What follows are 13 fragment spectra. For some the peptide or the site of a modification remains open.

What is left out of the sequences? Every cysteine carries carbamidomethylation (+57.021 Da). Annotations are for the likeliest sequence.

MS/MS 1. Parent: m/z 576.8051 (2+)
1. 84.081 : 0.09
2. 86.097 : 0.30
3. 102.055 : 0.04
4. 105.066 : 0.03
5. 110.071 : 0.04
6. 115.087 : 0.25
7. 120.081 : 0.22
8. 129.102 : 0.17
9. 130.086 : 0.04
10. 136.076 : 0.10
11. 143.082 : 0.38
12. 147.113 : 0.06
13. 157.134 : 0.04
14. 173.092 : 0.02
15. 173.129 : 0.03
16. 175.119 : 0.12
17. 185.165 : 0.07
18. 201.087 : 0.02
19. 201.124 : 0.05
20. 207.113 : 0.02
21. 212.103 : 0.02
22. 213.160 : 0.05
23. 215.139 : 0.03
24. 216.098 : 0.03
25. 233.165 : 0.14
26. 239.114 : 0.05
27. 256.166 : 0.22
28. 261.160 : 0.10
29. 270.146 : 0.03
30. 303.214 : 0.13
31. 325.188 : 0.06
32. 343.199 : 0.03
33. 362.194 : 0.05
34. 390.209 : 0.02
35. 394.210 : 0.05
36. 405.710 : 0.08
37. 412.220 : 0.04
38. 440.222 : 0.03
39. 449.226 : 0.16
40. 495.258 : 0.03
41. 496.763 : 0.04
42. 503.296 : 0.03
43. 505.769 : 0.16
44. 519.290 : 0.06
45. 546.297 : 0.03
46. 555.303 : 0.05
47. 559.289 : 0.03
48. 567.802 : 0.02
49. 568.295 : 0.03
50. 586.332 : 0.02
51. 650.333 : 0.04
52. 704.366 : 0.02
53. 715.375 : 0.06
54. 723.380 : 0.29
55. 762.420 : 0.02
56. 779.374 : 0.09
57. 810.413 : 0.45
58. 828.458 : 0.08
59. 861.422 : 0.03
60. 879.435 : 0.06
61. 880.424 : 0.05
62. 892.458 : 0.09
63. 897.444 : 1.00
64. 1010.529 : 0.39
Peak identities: y1 at 175.119, y2 at 303.214, y4 at 519.290, y6 at 723.380, y6++ at 362.194, y7 at 810.413, y7++ at 405.710, y8 at 897.444, y8++ at 449.226, y9 at 1010.529, y9++ at 505.769, y5-NH3 at 559.289, y8-H2O at 879.435, y8-NH3 at 880.424, y8-H2O++ at 440.222, y9-H2O++ at 496.763, internal LS-CO at 173.129, internal LS at 201.124, imm. K-NH3 at 84.081, imm. L/I at 86.097, imm. E at 102.055, imm. F at 120.081
ID: (+42.01)-VLSSFGSEKR with an M+1 precursor (high, 99%)
Mods: acetylation on the N-terminus; Calculated monoisotopic mass: 1150.5982 Da; Precursor neutral mass: 1151.596 Da (M+1 peak); Stretches of unproven order: F5-G6, S7-E8

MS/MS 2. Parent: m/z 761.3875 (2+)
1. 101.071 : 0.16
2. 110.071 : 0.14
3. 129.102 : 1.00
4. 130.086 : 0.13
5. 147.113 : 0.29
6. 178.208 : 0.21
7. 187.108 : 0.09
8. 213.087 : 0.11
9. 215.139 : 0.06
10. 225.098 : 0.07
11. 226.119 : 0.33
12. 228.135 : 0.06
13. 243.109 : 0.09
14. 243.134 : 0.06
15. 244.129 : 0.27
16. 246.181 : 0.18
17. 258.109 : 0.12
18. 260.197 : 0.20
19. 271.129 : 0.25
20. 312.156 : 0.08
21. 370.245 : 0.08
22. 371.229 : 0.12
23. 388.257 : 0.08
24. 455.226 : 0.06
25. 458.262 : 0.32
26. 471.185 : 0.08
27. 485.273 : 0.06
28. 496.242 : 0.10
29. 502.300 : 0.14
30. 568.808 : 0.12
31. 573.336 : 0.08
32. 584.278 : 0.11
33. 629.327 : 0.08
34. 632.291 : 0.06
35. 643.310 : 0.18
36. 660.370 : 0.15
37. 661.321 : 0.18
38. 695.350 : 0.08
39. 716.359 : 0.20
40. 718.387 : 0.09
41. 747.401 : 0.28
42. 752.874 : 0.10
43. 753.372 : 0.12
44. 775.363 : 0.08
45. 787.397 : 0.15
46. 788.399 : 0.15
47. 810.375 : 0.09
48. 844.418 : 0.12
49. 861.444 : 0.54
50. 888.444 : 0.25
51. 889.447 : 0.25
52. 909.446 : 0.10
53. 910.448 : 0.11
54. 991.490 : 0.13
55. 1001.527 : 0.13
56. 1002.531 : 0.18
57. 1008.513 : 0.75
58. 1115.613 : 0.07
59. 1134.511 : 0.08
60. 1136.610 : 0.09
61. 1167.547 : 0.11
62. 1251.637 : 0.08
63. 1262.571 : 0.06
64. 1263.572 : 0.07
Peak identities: y1 at 147.113, y2 at 246.181, y9 at 1008.513, y10 at 1136.610, y10++ at 568.808, b2 at 271.129, y1-H2O at 129.102, y1-NH3 at 130.086, y9-NH3 at 991.490, b4-NH3 at 496.242, a2 at 243.134
ID: (+42.01)-IN(+0.98)NKNKADGNYVK with an M+1 precursor (low, 60%) or (+42.01)-IN(+0.98)N(+0.98)KNKADGNYVK (very low, 15%) or (+42.01)-INN(+0.98)KNKADGNYVK with an M+1 precursor (very low, 15%)
Precursor neutral mass: 1520.760 Da (M+1 peak)

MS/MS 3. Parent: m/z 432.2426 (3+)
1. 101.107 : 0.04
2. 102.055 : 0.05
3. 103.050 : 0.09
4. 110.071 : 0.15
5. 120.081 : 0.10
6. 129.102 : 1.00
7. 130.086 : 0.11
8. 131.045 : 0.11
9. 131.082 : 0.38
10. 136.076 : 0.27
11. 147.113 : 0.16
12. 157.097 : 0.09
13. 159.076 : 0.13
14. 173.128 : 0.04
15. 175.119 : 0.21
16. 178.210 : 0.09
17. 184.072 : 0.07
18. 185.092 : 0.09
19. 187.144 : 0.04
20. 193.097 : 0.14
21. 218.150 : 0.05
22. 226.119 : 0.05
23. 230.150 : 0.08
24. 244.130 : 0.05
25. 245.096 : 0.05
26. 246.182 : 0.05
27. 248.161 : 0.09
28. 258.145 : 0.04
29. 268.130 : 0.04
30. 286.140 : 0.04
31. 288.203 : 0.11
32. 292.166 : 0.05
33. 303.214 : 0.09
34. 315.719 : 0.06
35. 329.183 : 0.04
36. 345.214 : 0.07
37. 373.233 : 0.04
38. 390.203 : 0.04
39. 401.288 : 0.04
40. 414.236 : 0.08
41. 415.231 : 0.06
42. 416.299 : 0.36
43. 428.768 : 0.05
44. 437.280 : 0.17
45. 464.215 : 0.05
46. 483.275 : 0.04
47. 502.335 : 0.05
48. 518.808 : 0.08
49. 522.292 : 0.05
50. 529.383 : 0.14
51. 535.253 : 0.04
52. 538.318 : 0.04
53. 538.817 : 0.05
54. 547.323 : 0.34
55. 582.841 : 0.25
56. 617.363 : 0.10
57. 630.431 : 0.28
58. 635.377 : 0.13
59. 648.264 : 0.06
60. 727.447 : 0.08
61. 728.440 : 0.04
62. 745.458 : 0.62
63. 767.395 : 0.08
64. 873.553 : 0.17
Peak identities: y1 at 147.113, y2 at 303.214, y3 at 416.299, y4 at 529.383, y5 at 630.431, y5++ at 315.719, y6 at 745.458, y6++ at 373.233, y7 at 873.553, y7++ at 437.280, y8++ at 518.808, y9++ at 547.323, y10++ at 582.841, y1-H2O at 129.102, y1-NH3 at 130.086, y6-H2O at 727.447, y7-NH3++ at 428.768, y9-H2O++ at 538.318, a1 at 102.055, internal KD at 244.130, internal YK at 292.166, internal GYKD at 464.215, imm. K at 101.107, imm. Y at 136.076, y9-H2O++ isotope at 538.817, y6-H2O isotope at 728.440
ID: (+42.01)-SAGYKDTLIRK with an M+1 precursor (fairly high, 90%)
Mods: acetylation on the N-terminus; Calculated monoisotopic mass: 1292.7089 Da; Precursor neutral mass: 1293.706 Da (M+1 peak); Stretches of unproven order: none

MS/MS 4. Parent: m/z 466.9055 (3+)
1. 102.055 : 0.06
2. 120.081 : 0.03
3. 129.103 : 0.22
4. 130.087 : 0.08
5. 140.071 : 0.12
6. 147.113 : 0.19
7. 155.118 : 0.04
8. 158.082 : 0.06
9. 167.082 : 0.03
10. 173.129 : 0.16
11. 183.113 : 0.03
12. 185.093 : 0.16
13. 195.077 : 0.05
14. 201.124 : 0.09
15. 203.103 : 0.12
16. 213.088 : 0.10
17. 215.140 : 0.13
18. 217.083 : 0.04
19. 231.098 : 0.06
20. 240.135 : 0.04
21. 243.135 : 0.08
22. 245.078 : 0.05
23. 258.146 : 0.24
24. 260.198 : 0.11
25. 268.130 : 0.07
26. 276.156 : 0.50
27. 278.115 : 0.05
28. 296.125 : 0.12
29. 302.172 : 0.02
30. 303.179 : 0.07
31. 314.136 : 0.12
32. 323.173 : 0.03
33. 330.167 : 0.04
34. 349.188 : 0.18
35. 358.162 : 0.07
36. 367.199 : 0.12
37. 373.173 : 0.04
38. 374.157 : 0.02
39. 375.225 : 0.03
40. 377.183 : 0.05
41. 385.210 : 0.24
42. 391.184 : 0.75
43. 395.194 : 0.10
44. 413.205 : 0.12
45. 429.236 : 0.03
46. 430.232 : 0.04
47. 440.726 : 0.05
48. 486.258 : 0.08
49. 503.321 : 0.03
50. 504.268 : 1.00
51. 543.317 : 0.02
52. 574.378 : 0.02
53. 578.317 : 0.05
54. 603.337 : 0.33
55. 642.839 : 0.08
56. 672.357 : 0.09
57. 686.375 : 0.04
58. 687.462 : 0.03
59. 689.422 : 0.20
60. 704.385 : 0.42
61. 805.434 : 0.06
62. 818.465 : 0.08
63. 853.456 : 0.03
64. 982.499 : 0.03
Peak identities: -
ID: unassigned
Precursor neutral mass: 1397.695 Da

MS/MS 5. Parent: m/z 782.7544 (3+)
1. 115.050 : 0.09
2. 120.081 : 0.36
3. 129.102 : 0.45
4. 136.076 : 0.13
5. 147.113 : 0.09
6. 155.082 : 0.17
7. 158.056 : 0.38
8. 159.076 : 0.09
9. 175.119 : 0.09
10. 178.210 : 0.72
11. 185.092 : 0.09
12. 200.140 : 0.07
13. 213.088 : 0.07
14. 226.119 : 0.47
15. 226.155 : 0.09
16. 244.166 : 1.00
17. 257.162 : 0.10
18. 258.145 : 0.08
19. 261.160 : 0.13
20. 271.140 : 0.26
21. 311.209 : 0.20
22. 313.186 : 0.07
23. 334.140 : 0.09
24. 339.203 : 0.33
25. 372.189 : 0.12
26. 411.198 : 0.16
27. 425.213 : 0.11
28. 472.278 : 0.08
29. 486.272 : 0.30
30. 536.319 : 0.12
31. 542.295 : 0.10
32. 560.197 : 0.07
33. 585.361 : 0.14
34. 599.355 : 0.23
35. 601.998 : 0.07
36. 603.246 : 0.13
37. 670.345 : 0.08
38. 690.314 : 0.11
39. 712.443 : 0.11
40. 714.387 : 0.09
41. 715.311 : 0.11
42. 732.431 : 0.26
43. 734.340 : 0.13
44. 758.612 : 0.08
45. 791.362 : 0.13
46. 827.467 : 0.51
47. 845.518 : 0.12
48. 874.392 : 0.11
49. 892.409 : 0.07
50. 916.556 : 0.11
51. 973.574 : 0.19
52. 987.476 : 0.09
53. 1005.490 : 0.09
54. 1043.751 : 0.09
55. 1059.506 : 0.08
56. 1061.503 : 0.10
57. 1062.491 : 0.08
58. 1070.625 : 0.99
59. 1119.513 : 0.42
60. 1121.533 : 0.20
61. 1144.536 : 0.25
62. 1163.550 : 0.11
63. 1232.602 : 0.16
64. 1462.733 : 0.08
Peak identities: -
ID: no confident match
Precursor neutral mass: 2345.241 Da

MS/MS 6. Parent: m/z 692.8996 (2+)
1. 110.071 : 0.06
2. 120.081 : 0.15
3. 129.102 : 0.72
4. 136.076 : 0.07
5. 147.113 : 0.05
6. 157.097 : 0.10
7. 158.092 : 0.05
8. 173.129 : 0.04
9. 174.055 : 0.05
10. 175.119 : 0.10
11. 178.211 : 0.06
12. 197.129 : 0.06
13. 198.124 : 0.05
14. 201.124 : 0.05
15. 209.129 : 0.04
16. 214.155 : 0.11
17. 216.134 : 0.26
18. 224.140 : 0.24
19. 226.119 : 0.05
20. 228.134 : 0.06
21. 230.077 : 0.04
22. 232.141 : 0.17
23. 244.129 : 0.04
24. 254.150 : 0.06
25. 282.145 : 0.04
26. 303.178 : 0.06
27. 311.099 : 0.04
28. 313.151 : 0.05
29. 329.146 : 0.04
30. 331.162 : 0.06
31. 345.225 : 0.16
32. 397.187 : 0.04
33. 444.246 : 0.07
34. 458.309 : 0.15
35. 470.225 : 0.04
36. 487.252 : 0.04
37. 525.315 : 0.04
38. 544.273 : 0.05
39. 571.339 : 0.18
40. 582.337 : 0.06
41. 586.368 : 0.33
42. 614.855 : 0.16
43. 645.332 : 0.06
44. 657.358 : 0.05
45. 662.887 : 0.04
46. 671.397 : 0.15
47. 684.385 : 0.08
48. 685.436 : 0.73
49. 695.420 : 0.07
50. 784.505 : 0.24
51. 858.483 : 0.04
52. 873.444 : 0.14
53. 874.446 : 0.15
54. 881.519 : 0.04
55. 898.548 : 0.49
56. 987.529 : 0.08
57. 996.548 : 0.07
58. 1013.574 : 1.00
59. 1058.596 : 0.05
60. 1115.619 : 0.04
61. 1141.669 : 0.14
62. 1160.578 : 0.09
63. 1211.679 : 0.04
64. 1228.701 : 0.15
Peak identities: y1 at 175.119, y2 at 232.141, y3 at 345.225, y4 at 458.309, y5 at 586.368, y6 at 685.436, y7 at 784.505, y8 at 898.548, y9 at 1013.574, y10 at 1141.669, y10++ at 571.339, y11 at 1228.701, y11++ at 614.855, y1-NH3 at 158.092, y8-NH3 at 881.519, y9-NH3 at 996.548, y11-NH3 at 1211.679, internal SK-H2O at 198.124, internal SK at 216.134, internal VQ at 228.134, internal DN at 230.077, internal KD at 244.129, internal SKD-H2O at 313.151, internal DNV at 329.146, internal SKD at 331.162
ID: (+42.01)-LSKDNVVQIIGR with an M+1 precursor (high, 99%)
Mods: acetylation on the N-terminus; Calculated monoisotopic mass: 1382.7882 Da; Precursor neutral mass: 1383.785 Da (M+1 peak); Stretches of unproven order: none

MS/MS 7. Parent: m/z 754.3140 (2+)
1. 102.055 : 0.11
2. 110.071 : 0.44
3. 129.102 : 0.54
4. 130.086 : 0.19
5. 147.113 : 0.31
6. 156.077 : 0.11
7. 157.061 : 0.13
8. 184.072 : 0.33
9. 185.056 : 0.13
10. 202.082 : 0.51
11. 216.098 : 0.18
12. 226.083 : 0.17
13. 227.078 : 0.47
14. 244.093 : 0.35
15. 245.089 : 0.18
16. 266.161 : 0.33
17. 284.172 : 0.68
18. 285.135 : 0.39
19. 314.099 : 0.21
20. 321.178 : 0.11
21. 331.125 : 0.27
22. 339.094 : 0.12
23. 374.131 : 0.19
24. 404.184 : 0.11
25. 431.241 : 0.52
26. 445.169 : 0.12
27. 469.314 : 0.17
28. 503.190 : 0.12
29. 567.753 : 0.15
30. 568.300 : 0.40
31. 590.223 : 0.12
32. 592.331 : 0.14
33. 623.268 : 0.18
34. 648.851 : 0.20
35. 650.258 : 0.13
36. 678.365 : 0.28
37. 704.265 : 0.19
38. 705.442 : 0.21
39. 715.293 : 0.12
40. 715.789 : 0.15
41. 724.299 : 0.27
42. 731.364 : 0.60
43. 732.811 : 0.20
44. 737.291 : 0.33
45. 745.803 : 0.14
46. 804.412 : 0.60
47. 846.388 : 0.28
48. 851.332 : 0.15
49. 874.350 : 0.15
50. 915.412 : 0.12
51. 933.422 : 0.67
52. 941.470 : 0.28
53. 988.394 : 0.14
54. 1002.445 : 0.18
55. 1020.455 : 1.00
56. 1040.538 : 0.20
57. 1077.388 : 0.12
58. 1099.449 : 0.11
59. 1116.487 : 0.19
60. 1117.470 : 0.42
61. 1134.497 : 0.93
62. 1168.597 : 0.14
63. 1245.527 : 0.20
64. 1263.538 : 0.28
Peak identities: y1 at 147.113, y2 at 284.172, y3 at 431.241, y4 at 568.300, y5 at 731.364, y6 at 846.388, y7 at 933.422, y8 at 1020.455, y9 at 1134.497, y9++ at 567.753, y10 at 1263.538, b2 at 244.093, y1-H2O at 129.102, y1-NH3 at 130.086, y2-H2O at 266.161, y7-H2O at 915.412, y8-H2O at 1002.445, y9-H2O at 1116.487, y9-NH3 at 1117.470, y10-H2O at 1245.527, y10-H2O++ at 623.268, b2-H2O at 226.083, a1 at 102.055, a2 at 216.098, internal NS-H2O at 184.072, internal NS at 202.082, internal HF at 285.135, internal ENS at 331.125, internal NENS at 445.169, internal SDYH at 503.190, imm. H at 110.071
ID: (+42.01)-SNENSSDYHFHK with an M+1 precursor (fairly high, 85%) or (+42.01)-SN(+0.98)ENSSDYHFHK (very low, 5%)
Mods: acetylation on the N-terminus; Calculated monoisotopic mass: 1505.6171 Da; Precursor neutral mass: 1506.613 Da (M+1 peak); Stretches of unproven order: S1-N2

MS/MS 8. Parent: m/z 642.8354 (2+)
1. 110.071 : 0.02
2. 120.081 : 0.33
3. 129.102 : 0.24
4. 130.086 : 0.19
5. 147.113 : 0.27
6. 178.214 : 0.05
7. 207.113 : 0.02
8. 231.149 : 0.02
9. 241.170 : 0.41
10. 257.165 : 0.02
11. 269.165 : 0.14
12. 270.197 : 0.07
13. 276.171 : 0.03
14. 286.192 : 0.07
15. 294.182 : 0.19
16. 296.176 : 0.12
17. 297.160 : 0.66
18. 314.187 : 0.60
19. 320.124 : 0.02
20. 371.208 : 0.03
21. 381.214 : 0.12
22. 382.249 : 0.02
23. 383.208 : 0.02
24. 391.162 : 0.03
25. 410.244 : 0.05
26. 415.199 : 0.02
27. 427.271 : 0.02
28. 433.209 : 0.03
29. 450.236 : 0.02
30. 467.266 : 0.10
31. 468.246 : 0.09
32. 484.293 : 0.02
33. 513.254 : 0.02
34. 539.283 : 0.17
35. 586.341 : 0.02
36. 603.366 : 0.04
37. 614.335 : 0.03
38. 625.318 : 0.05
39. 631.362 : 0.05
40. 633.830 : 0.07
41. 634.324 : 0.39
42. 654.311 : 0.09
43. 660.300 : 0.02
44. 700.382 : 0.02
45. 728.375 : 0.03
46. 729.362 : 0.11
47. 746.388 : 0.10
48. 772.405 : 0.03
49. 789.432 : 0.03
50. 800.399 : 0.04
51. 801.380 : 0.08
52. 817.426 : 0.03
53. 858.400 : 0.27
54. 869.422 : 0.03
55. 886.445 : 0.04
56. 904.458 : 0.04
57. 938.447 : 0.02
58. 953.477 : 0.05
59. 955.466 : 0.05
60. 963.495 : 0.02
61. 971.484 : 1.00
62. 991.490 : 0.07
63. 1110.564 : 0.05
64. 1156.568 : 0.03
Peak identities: -
ID: no peptide assigned
Precursor neutral mass: 1283.656 Da

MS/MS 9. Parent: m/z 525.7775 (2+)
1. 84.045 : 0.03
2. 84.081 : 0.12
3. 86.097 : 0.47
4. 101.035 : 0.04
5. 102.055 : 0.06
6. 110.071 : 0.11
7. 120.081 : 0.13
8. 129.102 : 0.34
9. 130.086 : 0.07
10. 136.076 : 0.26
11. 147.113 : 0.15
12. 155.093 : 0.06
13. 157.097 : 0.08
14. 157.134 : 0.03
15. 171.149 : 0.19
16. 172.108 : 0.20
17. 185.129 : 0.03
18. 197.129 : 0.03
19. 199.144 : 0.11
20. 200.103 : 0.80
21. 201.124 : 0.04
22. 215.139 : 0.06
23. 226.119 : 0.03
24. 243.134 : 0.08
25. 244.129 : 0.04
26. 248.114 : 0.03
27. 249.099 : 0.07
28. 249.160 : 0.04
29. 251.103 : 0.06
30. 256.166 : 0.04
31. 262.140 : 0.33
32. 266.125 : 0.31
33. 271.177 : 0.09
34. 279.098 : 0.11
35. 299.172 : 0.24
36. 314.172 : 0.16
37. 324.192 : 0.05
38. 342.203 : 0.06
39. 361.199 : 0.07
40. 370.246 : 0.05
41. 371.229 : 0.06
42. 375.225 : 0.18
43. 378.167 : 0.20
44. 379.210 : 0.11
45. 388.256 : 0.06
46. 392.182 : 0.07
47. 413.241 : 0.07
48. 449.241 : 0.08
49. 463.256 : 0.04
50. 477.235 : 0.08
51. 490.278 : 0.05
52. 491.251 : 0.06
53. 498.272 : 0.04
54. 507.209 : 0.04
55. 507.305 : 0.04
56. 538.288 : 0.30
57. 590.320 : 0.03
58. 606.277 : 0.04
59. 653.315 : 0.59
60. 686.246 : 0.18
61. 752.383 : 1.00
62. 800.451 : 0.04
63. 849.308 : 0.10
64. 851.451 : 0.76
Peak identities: y1 at 147.113, y2 at 262.140, y3 at 375.225, y4 at 538.288, y5 at 653.315, y6 at 752.383, y7 at 851.451, y1-H2O at 129.102, y1-NH3 at 130.086, y2-H2O at 244.129, internal VV-CO at 171.149, internal VV at 199.144, internal DY-CO at 251.103, internal DY at 279.098, internal VVD at 314.172, internal VDY at 378.167, internal DYI at 392.182, internal VVVD at 413.241, internal VVDY at 477.235, internal VDYI at 491.251, internal DYID at 507.209, imm. K-NH3 at 84.081, imm. L/I at 86.097, imm. Y at 136.076
ID: (+42.01)-GVVVDYIDK with an M+1 precursor (fairly high, 90%)
Mods: acetylation on the N-terminus; Calculated monoisotopic mass: 1048.5441 Da; Precursor neutral mass: 1049.540 Da (M+1 peak); Stretches of unproven order: G1-V2

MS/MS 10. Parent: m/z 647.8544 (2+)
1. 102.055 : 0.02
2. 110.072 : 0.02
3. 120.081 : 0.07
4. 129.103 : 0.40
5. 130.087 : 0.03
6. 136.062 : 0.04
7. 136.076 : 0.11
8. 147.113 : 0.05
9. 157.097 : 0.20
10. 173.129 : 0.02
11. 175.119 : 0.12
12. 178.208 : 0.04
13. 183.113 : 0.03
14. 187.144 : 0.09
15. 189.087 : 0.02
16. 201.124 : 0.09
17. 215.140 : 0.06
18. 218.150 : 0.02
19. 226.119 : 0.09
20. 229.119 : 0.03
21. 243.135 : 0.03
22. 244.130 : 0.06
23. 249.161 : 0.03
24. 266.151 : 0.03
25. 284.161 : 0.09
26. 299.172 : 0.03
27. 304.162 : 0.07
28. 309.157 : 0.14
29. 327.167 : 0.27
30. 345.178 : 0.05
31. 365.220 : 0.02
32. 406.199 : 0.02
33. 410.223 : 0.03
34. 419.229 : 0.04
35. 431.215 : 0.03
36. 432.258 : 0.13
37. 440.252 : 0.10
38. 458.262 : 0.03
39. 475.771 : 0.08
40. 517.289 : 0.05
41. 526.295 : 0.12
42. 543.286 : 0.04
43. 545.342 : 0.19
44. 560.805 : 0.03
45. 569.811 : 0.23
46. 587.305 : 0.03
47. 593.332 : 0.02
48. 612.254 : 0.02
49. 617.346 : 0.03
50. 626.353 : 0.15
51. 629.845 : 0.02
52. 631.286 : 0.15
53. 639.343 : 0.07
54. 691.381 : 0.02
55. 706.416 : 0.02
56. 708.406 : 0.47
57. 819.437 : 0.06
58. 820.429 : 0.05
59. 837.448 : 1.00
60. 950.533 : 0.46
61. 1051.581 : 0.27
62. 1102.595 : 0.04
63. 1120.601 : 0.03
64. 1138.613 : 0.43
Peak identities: y1 at 175.119, y2 at 304.162, y3 at 432.258, y4 at 545.342, y5 at 708.406, y6 at 837.448, y6++ at 419.229, y7 at 950.533, y7++ at 475.771, y8 at 1051.581, y8++ at 526.295, y9 at 1138.613, y9++ at 569.811, b2 at 243.135, y5-NH3 at 691.381, y6-H2O at 819.437, y6-NH3 at 820.429, y6-H2O++ at 410.223, y8-H2O++ at 517.289, y9-H2O at 1120.601, y9-H2O++ at 560.805, a2 at 215.140, internal ST at 189.087, internal IEY at 406.199, internal STIE at 431.215, imm. E at 102.055, imm. Y at 136.076
ID: (+42.01)-LSTIEYLKER with an M+1 precursor (fairly high, 90%)
Mods: acetylation on the N-terminus; Calculated monoisotopic mass: 1292.6976 Da; Precursor neutral mass: 1293.694 Da (M+1 peak); Stretches of unproven order: none

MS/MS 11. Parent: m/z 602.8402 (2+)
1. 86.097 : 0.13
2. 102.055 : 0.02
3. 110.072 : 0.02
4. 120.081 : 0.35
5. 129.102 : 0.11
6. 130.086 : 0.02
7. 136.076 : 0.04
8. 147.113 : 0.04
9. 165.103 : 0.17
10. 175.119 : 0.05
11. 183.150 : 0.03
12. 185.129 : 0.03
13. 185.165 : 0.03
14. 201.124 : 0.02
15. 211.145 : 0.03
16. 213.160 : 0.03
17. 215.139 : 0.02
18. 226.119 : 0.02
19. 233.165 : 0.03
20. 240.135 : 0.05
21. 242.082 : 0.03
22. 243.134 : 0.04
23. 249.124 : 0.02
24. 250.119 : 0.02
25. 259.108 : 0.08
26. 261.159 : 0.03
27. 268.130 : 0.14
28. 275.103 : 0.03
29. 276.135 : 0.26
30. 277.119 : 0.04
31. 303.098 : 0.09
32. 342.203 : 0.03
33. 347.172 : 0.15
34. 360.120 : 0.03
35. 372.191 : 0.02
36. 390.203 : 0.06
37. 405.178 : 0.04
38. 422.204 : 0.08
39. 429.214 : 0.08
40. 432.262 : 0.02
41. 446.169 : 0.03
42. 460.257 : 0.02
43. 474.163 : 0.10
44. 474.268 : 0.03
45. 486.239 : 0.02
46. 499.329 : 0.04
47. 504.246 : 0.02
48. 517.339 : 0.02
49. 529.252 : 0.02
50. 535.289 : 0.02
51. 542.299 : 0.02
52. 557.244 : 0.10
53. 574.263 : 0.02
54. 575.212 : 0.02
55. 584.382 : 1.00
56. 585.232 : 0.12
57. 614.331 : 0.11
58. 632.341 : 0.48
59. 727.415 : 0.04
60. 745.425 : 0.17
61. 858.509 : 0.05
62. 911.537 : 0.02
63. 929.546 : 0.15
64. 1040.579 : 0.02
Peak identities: -
ID: no reliable match
Precursor neutral mass: 1203.666 Da

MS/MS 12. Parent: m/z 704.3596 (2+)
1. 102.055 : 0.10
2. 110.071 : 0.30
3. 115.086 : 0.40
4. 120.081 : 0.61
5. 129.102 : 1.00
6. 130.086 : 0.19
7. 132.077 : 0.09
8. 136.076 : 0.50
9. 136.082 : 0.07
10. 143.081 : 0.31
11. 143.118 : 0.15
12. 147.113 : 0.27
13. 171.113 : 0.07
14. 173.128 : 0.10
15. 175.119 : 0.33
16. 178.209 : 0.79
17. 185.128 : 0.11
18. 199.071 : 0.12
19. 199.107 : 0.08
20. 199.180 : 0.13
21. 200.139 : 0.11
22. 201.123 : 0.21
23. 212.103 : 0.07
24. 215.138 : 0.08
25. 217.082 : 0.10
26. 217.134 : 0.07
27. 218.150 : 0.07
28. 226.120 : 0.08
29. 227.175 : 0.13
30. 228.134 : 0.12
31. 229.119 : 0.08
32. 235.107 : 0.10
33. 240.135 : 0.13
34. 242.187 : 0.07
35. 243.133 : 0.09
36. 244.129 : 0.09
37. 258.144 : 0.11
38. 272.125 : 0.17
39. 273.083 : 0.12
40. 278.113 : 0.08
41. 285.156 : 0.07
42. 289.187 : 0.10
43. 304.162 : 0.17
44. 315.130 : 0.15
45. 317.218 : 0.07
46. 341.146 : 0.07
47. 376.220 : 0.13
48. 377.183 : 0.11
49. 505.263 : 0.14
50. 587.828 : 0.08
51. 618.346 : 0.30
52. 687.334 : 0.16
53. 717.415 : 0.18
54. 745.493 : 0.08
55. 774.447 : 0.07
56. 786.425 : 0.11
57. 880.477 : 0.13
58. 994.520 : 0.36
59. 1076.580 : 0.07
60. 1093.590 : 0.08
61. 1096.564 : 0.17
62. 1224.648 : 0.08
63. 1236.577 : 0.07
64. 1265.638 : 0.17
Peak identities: y1 at 147.113, y2 at 218.150, y3 at 289.187, y4 at 376.220, y5 at 505.263, y6 at 618.346, y7 at 717.415, y8 at 880.477, y9 at 994.520, y10 at 1093.590, y12 at 1265.638, b2 at 199.107, y1-H2O at 129.102, y1-NH3 at 130.086, y2-H2O at 200.139, y2-NH3 at 201.123, a2 at 171.113, internal GDV at 272.125, internal VNY at 377.183, imm. E at 102.055, imm. Y at 136.076
ID: (+42.01)-VGDVNYVLESAAK with an M+1 precursor (fairly high, 90%)
Mods: acetylation on the N-terminus; Calculated monoisotopic mass: 1405.7089 Da; Precursor neutral mass: 1406.705 Da (M+1 peak); Stretches of unproven order: none

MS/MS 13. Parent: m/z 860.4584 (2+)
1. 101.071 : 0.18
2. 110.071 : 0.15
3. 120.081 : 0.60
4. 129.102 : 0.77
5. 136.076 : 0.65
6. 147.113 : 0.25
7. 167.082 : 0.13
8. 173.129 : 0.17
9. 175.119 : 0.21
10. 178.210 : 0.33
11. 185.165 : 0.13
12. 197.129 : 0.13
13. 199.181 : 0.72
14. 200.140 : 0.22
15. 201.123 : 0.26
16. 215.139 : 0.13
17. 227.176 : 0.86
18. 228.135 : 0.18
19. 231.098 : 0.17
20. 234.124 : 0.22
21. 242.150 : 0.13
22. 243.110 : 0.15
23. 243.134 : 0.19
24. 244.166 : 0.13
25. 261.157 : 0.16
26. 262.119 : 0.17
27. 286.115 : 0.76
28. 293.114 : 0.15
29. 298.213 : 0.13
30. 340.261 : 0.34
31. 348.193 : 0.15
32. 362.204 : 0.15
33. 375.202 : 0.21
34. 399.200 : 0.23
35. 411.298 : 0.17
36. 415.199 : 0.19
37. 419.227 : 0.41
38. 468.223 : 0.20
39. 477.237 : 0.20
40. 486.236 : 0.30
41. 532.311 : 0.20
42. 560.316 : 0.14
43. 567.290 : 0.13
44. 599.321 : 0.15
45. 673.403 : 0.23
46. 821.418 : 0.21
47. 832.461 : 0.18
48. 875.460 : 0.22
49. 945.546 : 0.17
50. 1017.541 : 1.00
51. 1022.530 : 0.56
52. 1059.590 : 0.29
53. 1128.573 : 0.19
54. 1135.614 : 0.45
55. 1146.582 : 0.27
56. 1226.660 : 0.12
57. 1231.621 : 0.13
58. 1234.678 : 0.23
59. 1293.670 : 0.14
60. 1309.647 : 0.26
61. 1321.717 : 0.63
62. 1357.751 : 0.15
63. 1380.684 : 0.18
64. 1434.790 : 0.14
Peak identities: y1 at 147.113, y2 at 261.157, y3 at 375.202, y5 at 560.316, y6 at 673.403, y8 at 875.460, y9 at 1022.530, y10 at 1135.614, y11 at 1234.678, y12 at 1321.717, y13 at 1434.790, y1-H2O at 129.102, internal IFS at 348.193, imm. Q at 101.071, imm. F at 120.081
ID: (+42.01)-N(+0.98)QISVIFSDLGKNNK (low, 60%) or (+42.01)-NQ(+0.98)ISVIFSDLGKNNK (very low, 30%)
Precursor neutral mass: 1718.902 Da

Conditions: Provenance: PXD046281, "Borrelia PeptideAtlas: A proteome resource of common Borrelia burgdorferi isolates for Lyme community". The sample derives from Borreliella burgdorferi.